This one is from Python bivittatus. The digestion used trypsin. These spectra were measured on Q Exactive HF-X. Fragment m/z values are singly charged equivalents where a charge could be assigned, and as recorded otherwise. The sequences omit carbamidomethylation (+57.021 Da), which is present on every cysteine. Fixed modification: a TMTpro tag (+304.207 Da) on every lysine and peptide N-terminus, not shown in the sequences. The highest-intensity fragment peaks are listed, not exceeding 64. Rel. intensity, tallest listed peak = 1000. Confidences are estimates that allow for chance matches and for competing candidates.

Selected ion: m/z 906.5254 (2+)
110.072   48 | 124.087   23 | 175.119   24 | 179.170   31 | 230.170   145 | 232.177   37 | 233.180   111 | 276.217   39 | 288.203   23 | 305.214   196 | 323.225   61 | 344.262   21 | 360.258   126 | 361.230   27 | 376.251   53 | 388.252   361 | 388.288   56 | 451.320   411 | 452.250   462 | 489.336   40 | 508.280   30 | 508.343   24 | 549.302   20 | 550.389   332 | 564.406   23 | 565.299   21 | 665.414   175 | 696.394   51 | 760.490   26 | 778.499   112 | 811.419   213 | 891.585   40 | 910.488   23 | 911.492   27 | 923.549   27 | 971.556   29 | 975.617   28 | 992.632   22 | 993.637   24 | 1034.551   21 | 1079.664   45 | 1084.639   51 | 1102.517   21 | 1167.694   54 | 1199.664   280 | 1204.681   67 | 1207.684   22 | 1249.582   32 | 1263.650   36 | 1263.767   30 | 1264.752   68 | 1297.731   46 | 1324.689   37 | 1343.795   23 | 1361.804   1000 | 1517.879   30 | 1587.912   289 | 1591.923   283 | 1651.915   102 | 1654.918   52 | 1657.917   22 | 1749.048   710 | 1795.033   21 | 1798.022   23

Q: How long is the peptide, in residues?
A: Its length is 11 residues.

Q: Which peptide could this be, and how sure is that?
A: M[Oxidation]PPSSTLLDVK
ID confidence: secure

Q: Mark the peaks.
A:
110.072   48 ? | 124.087   23 ? | 175.119   24 ? | 179.170   31 ? | 230.170   145 ? | 232.177   37 ? | 233.180   111 ? | 276.217   39 ? | 288.203   23 ? | 305.214   196 whole tag | 323.225   61 ? | 344.262   21 ? | 360.258   126 ? | 361.230   27 ? | 376.251   53 ? | 388.252   361 ? | 388.288   56 ? | 451.320   411 y1 | 452.250   462 b1 | 489.336   40 ? | 508.280   30 ? | 508.343   24 ? | 549.302   20 b2 | 550.389   332 y2 | 564.406   23 ? | 565.299   21 ? | 665.414   175 y3 | 696.394   51 ? | 760.490   26 y4-18 | 778.499   112 y4 | 811.419   213 ? | 891.585   40 y5 | 910.488   23 ? | 911.492   27 ? | 923.549   27 ? | 971.556   29 ? | 975.617   28 ? | 992.632   22 y6 | 993.637   24 y6 iso1 | 1034.551   21 b7 | 1079.664   45 y7 | 1084.639   51 ? | 1102.517   21 ? | 1167.694   54 ? | 1199.664   280 ? | 1204.681   67 ? | 1207.684   22 ? | 1249.582   32 ? | 1263.650   36 ? | 1263.767   30 ? | 1264.752   68 ? | 1297.731   46 b10-64 | 1324.689   37 ? | 1343.795   23 ? | 1361.804   1000 ? | 1517.879   30 ? | 1587.912   289 ? | 1591.923   283 ? | 1651.915   102 ? | 1654.918   52 ? | 1657.917   22 ? | 1749.048   710 ? | 1795.033   21 ? | 1798.022   23 ?

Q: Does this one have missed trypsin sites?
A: None present.

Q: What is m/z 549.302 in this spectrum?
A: The identity of the m/z 549.302 peak is b2: the first 2 residues (MP), charge 1+.

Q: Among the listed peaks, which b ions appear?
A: b1, b2 and b7.

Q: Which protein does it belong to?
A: Trans-2,3-enoyl-CoA reductase-like (TECRL, A0A9F2R999), residues 79 to 89.